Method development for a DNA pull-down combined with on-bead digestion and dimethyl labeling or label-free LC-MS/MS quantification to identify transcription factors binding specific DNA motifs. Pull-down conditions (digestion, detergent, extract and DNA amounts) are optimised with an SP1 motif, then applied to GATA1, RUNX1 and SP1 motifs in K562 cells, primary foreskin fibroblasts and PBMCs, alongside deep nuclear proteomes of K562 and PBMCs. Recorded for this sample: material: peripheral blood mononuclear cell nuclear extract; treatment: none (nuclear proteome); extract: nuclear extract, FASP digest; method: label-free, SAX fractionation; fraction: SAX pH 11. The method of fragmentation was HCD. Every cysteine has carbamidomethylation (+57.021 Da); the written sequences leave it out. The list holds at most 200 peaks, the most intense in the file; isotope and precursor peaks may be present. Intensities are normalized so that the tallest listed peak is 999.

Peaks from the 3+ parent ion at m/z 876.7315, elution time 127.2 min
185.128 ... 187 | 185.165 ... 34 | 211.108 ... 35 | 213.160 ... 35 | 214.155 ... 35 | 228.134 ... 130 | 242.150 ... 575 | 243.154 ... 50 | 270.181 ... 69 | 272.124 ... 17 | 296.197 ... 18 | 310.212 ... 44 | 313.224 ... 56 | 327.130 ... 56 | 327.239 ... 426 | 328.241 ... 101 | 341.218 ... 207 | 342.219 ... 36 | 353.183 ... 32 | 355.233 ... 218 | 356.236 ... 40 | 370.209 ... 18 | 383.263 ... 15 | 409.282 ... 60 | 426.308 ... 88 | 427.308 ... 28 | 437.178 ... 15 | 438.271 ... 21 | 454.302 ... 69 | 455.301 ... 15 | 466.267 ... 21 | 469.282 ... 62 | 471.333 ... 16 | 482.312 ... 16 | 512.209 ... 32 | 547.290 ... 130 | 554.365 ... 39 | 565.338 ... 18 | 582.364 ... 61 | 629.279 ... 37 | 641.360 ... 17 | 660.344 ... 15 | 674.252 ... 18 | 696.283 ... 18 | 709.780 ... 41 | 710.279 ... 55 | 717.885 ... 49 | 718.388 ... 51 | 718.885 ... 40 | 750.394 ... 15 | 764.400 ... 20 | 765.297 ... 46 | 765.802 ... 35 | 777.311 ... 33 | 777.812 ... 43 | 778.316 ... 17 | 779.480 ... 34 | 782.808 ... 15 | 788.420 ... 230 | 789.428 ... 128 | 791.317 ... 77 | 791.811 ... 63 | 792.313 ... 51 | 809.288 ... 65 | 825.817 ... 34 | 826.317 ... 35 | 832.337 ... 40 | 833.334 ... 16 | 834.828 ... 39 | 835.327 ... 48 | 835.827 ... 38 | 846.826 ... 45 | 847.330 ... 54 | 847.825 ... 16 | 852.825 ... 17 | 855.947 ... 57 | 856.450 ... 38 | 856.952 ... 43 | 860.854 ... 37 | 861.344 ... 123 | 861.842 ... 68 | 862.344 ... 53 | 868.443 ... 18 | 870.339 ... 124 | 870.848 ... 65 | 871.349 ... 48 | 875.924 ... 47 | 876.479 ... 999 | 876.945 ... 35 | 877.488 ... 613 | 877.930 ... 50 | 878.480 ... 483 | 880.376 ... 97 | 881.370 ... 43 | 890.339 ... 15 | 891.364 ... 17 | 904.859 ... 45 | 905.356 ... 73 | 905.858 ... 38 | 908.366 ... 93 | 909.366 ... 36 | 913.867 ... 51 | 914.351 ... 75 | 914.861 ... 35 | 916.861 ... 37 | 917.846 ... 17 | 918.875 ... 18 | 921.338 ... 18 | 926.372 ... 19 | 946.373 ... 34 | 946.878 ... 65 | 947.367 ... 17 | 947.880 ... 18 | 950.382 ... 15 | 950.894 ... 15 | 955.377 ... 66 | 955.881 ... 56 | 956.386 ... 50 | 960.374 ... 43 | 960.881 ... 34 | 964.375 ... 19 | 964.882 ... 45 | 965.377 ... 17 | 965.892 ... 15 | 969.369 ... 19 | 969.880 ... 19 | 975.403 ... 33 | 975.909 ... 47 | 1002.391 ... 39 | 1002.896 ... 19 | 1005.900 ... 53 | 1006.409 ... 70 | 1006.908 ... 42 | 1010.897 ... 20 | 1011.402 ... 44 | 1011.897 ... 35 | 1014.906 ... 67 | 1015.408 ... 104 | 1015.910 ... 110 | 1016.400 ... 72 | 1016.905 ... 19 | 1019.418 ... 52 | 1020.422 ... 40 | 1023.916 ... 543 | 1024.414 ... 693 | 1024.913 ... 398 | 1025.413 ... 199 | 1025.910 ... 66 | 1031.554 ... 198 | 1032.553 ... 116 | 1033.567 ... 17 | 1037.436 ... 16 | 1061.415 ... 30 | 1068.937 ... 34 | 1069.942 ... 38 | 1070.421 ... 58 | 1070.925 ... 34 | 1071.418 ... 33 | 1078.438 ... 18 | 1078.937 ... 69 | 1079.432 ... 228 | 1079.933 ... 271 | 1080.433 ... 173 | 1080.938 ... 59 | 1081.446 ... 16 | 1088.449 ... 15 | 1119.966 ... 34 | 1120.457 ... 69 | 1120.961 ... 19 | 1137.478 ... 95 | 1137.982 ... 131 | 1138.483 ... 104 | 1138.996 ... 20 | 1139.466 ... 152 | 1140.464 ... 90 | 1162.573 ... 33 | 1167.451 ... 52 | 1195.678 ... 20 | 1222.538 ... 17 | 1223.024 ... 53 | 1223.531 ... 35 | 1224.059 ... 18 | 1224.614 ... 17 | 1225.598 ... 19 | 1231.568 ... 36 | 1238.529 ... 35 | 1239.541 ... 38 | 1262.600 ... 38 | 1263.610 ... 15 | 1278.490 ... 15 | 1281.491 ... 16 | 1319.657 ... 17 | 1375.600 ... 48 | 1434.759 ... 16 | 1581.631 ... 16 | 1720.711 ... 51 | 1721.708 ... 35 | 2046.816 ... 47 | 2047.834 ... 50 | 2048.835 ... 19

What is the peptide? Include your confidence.
* LAGIVQPNDGQCHVGSDNHYSASTT (99%)

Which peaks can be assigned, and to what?
185.128: b2, 214.155: a3, 242.150: b3, 243.154: b3 13C, 270.181: int(GIV), 327.130: int(PND), 327.239: a4, 328.241: a4 13C, 341.218: int(IVQ), 342.219: int(IVQ) 13C, 355.233: b4, 356.236: b4 13C, 426.308: a5, 427.308: a5 13C, 438.271: int(IVQP), 454.302: b5, 455.301: b5 13C, 512.209: int(PNDGQ), 554.365: a6, 565.338: b6-NH3, 582.364: b6, 629.279: y6, 832.337: y15^2, 860.854: y16^2, 880.376: y8, 975.403: y18^2, 975.909: y18^2 13C, 1014.906: y19-H2O^2, 1015.408: y19-NH3^2, 1015.910: y19-NH3^2 13C, 1023.916: y19^2, 1024.414: y19^2 13C, 1024.913: y19^2 13C2, 1025.413: y19^2 13C3, 1078.937: y20-H2O^2, 1079.432: y20-NH3^2, 1079.933: y20-NH3^2 13C, 1080.433: y20-NH3^2 13C2, 1080.938: y20-NH3^2 13C3, 1137.478: y21^2, 1137.982: y21^2 13C, 1138.483: y21^2 13C2, 1139.466: y11, 1140.464: y11 13C, 1222.538: y23^2, 1238.529: y12, 1239.541: y12 13C, 1375.600: y13, 1720.711: y16, 1721.708: y16 13C, 2046.816: y19, 2047.834: y19 13C, 2048.835: y19 13C2

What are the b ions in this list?
b2, b3, b4, b5 and b6.

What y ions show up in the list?
y6, y8, y11, y12, y13, y15, y16, y18, y19, y21 and y23.